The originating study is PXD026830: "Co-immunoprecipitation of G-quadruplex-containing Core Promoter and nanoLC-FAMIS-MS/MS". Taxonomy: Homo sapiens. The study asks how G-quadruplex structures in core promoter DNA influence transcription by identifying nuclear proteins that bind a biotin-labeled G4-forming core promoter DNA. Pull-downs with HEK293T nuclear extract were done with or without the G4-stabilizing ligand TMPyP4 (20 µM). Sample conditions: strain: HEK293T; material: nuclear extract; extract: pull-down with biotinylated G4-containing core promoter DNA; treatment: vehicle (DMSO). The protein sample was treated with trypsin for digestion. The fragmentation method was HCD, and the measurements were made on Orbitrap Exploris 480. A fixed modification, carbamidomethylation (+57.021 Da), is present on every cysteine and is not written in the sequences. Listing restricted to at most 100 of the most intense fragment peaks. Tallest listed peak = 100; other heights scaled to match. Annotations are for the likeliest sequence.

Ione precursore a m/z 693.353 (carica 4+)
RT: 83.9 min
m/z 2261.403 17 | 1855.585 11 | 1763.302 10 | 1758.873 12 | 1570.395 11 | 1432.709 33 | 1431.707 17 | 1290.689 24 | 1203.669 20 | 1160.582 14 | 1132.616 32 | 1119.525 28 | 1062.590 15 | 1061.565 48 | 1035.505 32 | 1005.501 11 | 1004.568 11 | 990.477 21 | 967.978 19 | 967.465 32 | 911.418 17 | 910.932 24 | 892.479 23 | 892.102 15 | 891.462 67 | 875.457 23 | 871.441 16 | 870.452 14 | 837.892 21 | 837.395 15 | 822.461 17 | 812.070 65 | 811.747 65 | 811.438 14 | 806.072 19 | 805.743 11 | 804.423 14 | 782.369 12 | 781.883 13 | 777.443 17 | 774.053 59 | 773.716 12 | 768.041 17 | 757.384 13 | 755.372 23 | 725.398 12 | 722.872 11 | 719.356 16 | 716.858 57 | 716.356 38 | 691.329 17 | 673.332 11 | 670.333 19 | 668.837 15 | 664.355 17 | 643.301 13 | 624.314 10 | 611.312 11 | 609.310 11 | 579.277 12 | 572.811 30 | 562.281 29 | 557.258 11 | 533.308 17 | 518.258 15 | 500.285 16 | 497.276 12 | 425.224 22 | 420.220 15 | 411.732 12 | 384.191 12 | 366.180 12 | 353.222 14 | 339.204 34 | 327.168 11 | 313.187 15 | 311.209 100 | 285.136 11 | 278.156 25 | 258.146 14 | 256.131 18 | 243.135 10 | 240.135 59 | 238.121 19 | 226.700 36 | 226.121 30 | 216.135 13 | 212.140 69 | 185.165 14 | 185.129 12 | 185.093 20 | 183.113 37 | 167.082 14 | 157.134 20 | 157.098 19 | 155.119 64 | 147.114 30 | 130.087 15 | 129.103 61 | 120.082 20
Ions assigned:
| m/z | ion |
|---|---|
| 147.11 | y1 |
| 278.16 | y2 |
| 425.22 | y3 |
| 562.28 | y4 |
| 691.33 | y5 |
| 804.42 | y6 |
| 875.46 | y7 |
| 990.48 | y8 |
| 1119.53 | y9 |
| 624.31 | y10++ |
| 1431.71 | y12 |
| 716.36 | y12++ |
| 781.88 | y13++ |
| 157.10 | b2 |
| 258.15 | b3 |
| 130.09 | y1-NH3 |
| 837.40 | y14-NH3++ |
| 240.14 | b3-H2O |
| 339.20 | b4-H2O |
| 1062.59 | b11-H2O |
| 129.10 | a2 |
| 313.19 | int PSK |
| 557.26 | int PSKED |
| 120.08 | F immonium |
| 716.86 | y12++ 13C |
| 837.89 | y14-NH3++ 13C |
Candidate: VGTVIGS[-18.0106]NKLEQMPSKEDAIEHFMK (weak) or VGTVIGSNKLE[-18.0106]QMPSKEDAIEHFMK (very weak)